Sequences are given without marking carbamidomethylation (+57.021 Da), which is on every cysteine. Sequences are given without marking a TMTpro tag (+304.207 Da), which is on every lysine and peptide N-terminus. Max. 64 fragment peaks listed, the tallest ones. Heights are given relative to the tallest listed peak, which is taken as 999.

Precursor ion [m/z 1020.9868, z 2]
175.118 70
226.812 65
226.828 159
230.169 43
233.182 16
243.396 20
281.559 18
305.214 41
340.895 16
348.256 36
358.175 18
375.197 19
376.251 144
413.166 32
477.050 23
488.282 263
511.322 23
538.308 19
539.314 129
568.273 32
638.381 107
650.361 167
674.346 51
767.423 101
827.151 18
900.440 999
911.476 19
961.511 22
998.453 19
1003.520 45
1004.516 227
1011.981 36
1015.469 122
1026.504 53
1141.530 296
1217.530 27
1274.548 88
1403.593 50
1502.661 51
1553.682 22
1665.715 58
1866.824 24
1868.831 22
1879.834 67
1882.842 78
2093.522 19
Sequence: AYVEGSDDPEADLAER 99%
Molecular formula: C80[13C]7H134N20[15N]2O34 | Calculated monoisotopic mass: 2039.9608 Da | Intensity explained: 72% | Cleavages seen: 12 of 15 | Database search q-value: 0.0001 | Source protein: DNA topoisomerase 1 (topA, Q6MP96) | Position in protein: 449-464 | Neutral mass: 2039.959 Da | Order not fixed by the main ion series: P9-E10, A11-D12, A14-E15
Explained peaks: 900.440: y8, 1141.530: b8, 488.282: y4, 376.251: b1, 539.314: b2, 1015.469: y9, 638.381: b3, 767.423: b4, 1274.548: y12, 175.118: y1, 1665.715: y15, 1026.504: b7, 674.346: y6, 1502.661: y14, 1403.593: y13, 305.214: cleaved tag, 1011.981: parent-H2O++, 348.256: a1, 413.166: internal DPEA, 1217.530: y11, 511.322: a2, 1553.682: b12, 911.476: b6, 375.197: y3, 358.175: y3-NH3

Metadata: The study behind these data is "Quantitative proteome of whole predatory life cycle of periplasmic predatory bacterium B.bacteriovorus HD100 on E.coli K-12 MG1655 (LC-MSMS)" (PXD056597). The sample was taken from Bdellovibrio bacteriovorus HD100. The proteins had been digested by trypsin. Tandem mass spectra were obtained on Orbitrap Fusion Lumos.